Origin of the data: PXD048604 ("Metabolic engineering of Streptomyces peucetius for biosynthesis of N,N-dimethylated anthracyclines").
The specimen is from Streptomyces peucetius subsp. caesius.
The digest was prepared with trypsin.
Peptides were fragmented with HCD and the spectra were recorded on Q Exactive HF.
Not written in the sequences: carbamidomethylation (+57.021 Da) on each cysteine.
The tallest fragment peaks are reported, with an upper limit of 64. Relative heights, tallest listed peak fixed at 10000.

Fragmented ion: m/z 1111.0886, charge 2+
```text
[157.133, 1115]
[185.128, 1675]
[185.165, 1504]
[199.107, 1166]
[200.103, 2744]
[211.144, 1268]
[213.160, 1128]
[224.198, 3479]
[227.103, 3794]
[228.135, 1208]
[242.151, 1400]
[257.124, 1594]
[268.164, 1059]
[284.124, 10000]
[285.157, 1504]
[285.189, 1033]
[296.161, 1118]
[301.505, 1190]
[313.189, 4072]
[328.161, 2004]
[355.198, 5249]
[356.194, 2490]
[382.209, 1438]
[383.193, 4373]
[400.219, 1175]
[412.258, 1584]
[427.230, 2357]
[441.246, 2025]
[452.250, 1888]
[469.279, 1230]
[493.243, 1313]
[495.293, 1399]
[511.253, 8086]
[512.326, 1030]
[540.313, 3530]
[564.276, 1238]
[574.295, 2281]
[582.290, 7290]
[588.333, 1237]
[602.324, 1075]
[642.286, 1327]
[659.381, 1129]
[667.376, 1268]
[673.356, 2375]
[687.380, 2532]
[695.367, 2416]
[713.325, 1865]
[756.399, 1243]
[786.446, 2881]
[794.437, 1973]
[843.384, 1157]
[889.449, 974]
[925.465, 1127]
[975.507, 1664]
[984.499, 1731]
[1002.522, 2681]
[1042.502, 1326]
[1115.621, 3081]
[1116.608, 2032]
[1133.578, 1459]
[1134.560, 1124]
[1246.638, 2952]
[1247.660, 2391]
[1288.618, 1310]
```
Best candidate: IAGAQVFVSEIMPEGVQALVY (99%)
Modifications: none
Formula: C102H161N23O30S
Calculated mass: 2220.1500 Da
Error: +5.7 ppm
Explained intensity: 52%
Bond coverage: 10 of 20
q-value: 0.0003
Taxon: Streptomyces peucetius
Stretches of unproven order: I1-A2, S9-E10, P13-Y21
Ions assigned: 157.133 a(2), 185.128 b(2), 200.103 int AGA, 242.151 b(3), 257.124 int GAQ, 284.124 int PEG, 285.157 int GVQ, 285.189 a(4), 313.189 b(4), 328.161 int AGAQ, 356.194 int GAQV, 383.193 int PEGV, 441.246 b(5), 511.253 int PEGVQ, 540.313 b(6), 582.290 int PEGVQA, 659.381 a(7), 687.380 b(7), 786.446 b(8), 975.507 y(9), 984.499 b(10)-H2O, 1002.522 b(10), 1115.621 b(11), 1246.638 b(12)